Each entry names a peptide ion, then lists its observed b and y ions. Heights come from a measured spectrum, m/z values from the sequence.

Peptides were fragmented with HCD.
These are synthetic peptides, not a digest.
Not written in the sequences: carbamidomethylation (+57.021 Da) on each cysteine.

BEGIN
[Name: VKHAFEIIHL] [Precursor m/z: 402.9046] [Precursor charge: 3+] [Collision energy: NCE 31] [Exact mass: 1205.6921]
132.102=190 "y1"
183.118=20 "b3^2"
218.637=20 "b4^2"
228.171=80 "b2"
248.168=20 "y4^2"
269.161=1000 "y2"
292.171=40 "b5^2"
356.692=80 "b6^2"
382.245=290 "y3"
413.235=150 "b7^2"
436.267=100 "b4"
469.777=30 "b8^2"
490.272=300 "y8^2"
495.329=160 "y4"
538.306=30 "b9^2"
554.319=130 "y9^2"
583.335=20 "b5"
624.372=170 "y5"
712.378=140 "b6"
771.440=80 "y6"
825.462=180 "b7"
842.477=110 "y7"
938.546=40 "b8"
979.536=30 "y8"
END

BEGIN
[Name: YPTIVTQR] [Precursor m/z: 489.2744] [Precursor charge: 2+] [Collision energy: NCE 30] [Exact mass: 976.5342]
175.119=80 "y1"
261.123=170 "b2"
362.171=80 "b3"
404.225=240 "y3"
407.743=990 "y7^2"
475.255=10 "b4"
503.294=670 "y4"
616.378=530 "y5"
717.425=1000 "y6"
814.478=310 "y7"
END

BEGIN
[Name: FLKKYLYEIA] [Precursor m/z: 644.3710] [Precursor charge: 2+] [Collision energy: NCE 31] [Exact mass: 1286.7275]
203.139=1000 "y2"
261.160=610 "b2"
332.182=70 "y3"
389.255=50 "b3"
397.252=120 "b6^2"
478.784=120 "b7^2"
517.350=120 "b4"
543.305=640 "b8^2"
570.837=80 "y9^2"
599.847=280 "b9^2"
680.413=170 "b5"
793.497=320 "b6"
899.487=90 "y7"
956.560=280 "b7"
1027.582=210 "y8"
1085.603=950 "b8"
END

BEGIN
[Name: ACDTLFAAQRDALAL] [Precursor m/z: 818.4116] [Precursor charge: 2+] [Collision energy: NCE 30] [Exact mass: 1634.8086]
132.102=100 "y1"
203.139=230 "y2"
232.075=430 "b2"
316.223=40 "y3"
347.102=300 "b3"
448.150=300 "b4"
561.234=210 "b5"
567.772=10 "b10^2"
625.285=260 "b11^2"
658.388=150 "y6"
660.804=200 "b12^2"
708.302=100 "b6"
717.346=30 "b13^2"
752.864=20 "b14^2"
779.339=60 "b7"
786.447=240 "y7"
850.376=20 "b8"
857.484=510 "y8"
928.521=730 "y9"
1075.589=1000 "y10"
1134.536=40 "b10"
1188.674=230 "y11"
1249.563=90 "b11"
1289.721=110 "y12"
1320.600=240 "b12"
1404.748=200 "y13"
1433.684=130 "b13"
1504.721=20 "b14"
END

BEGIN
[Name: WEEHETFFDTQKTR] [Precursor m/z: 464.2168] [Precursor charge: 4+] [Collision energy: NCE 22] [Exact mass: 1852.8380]
276.167=39 "y2"
291.619=20 "b4^2"
316.129=39 "b2"
317.188=392 "y5^2"
348.182=39 "y8^3"
356.140=39 "b5^2"
374.701=59 "y6^2"
404.262=98 "y3"
448.235=235 "y7^2"
470.565=118 "y11^3"
513.579=274 "y12^3"
521.769=235 "y8^2"
532.320=39 "y4"
556.594=1000 "y13^3"
572.293=294 "y9^2"
582.231=20 "b4"
611.246=39 "b9^2"
633.368=20 "y5"
636.815=157 "y10^2"
705.344=39 "y11^2"
748.395=20 "y6"
END

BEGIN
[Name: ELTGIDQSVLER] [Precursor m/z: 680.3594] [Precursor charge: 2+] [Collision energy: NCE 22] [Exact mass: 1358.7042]
175.119=80 "y1"
243.134=180 "b2"
304.162=140 "y2"
344.182=110 "b3"
401.203=120 "b4"
417.246=240 "y3"
480.261=30 "y8^2"
508.772=50 "y9^2"
514.287=170 "b5"
516.314=90 "y4"
559.296=800 "y10^2"
603.346=250 "y5"
615.838=50 "y11^2"
629.314=40 "b6"
731.405=180 "y6"
757.373=30 "b7"
844.405=10 "b8"
846.432=1000 "y7"
943.473=20 "b9"
959.516=110 "y8"
1016.537=310 "y9"
1056.557=20 "b10"
1117.585=240 "y10"
END

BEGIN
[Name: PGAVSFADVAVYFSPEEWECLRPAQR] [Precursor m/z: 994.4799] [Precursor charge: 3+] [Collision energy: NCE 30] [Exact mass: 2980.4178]
155.081=316 "b2"
175.119=145 "y1"
226.119=1000 "b3"
325.187=474 "b4"
412.219=158 "b5"
450.745=13 "y7^2"
471.267=158 "y4"
515.267=13 "y8^2"
559.287=79 "b6"
608.306=79 "y9^2"
630.325=118 "b7"
672.828=79 "y10^2"
745.352=237 "b8"
785.875=105 "y12^2"
829.391=145 "y13^2"
844.420=92 "b9"
900.483=66 "y7"
902.925=197 "y14^2"
915.457=66 "b10"
984.457=540 "y15^2"
1014.525=53 "b11"
1029.526=13 "y8"
1033.991=382 "y16^2"
1069.510=776 "y17^2"
1119.044=526 "y18^2"
1176.557=447 "y19^2"
1212.076=592 "y20^2"
1215.605=39 "y9"
1285.610=355 "y21^2"
1329.126=869 "y22^2"
1378.661=132 "y23^2"
1414.179=39 "y24^2"
1442.690=105 "y25^2"
END

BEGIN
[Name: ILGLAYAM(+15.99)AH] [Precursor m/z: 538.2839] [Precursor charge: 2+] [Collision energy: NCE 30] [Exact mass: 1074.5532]
156.077=110 "y1"
227.114=80 "y2"
227.175=490 "b2"
284.197=530 "b3"
374.149=140 "y3"
397.281=40 "b4"
445.186=220 "y4"
608.250=370 "y5"
679.287=570 "y6"
792.371=100 "y7"
849.392=1000 "y8"
962.476=140 "y9"
END

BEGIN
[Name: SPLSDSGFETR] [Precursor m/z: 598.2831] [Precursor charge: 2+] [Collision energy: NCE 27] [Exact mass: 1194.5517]
175.119=20 "y1"
185.092=350 "b2"
276.167=140 "y2"
298.176=270 "b3"
385.208=110 "b4"
405.209=40 "y3"
500.235=100 "b5"
506.241=60 "y9^2"
552.278=40 "y4"
554.767=530 "y10^2"
587.267=40 "b6"
609.299=160 "y5"
696.331=310 "y6"
791.357=10 "b8"
811.358=380 "y7"
898.390=1000 "y8"
920.400=30 "b9"
1011.474=400 "y9"
1021.447=10 "b10"
END

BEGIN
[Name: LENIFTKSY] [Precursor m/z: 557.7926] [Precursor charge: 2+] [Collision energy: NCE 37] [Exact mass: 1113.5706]
182.081=300 "y1"
243.134=1000 "b2"
269.113=160 "y2"
357.177=750 "b3"
379.708=10 "y6^2"
397.208=650 "y3"
470.261=40 "b4"
498.256=430 "y4"
645.324=440 "y5"
758.408=70 "y6"
872.451=100 "y7"
1001.494=40 "y8"
END